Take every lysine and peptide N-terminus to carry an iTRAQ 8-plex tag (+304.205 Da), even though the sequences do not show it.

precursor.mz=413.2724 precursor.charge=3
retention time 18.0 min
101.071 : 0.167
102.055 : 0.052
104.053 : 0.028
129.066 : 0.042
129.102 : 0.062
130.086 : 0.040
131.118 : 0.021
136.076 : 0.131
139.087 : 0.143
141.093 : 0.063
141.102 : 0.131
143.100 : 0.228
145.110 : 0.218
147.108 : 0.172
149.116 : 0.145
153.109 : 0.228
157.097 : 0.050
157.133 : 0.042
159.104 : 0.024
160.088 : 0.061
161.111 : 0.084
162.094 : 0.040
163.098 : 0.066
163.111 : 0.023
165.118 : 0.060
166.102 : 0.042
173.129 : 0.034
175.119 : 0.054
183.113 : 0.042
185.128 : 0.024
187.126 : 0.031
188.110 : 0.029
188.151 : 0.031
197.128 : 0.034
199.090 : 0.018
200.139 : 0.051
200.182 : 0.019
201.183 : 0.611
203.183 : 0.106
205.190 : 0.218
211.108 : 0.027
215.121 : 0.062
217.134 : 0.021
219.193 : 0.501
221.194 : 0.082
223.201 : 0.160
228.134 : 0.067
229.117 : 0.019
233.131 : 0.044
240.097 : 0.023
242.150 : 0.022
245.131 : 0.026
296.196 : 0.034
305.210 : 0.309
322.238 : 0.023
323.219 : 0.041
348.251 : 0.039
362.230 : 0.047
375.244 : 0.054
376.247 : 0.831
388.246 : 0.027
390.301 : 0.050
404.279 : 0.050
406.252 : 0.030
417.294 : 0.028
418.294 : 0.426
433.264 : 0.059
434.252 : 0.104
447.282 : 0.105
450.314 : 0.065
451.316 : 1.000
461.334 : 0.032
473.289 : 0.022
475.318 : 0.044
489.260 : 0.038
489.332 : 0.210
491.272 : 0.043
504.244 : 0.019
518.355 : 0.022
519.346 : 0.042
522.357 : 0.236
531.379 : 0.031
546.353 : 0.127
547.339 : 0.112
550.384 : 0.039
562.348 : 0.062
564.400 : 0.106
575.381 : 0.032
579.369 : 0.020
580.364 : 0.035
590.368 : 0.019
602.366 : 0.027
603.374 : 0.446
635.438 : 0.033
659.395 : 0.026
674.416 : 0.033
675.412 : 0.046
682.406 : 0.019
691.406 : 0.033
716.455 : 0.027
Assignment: GLAGALK
Estimated confidence: 98%
PTMs: only the fixed ones
Chemical formula: C42[13C]14H100N14[15N]2O14
Calculated mass: 1236.8015 Da
Precursor error: -5.0 ppm
Intensity explained: 22%
Bonds covered: 6 of 6
Neutral mass: 1236.795 Da
Residues the ladder does not order: none
Ions assigned: 451.316 [y1], 564.400 [y2], 635.438 [y3], 362.230 [b1], 475.318 [b2], 546.353 [b3], 603.374 [b4], 674.416 [b5], 518.355 [a3], 575.381 [a4], 305.210 [whole tag]

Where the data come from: Species sampled: Acanthochromis polyacanthus. The proteins were cleaved with trypsin. Instrument: Q Exactive HF.